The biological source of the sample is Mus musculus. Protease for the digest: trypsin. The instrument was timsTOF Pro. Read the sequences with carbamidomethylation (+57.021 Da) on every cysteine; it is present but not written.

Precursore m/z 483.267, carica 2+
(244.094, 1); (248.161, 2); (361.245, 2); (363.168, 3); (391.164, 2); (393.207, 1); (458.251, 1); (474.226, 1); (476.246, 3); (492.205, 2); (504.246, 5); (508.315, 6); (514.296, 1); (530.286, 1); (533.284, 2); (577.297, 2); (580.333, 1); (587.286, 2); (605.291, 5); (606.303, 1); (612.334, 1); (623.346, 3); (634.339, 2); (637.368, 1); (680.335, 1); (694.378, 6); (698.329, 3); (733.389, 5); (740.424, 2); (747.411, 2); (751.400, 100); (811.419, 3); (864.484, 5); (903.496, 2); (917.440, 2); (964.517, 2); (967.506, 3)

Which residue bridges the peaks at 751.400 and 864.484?
The residue matching the gap of 113.084 is leucine or isoleucine (L/I), residue mass 113.084.

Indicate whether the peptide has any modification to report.
No modifications to list.

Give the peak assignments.
248.161 y2 +TK, 361.245 y3 +L, 508.315 y4 +F, 623.346 y5 +D, 694.378 y6 +A, 751.400 y7 +G, 864.484 y8 +I, 605.291 b6, 733.389 y7-H2O, 587.286 b6-H2O, 577.297 a6, 244.094 GAD internal, 391.164 GADF internal

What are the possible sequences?
TIGADFLTK (prob. 99%)

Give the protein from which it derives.
Ras-related protein Rab-7a (Rab7a, P51150), residues 40 to 48.

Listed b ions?
b6.

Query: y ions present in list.
y2, y3, y4, y5, y6, y7 and y8.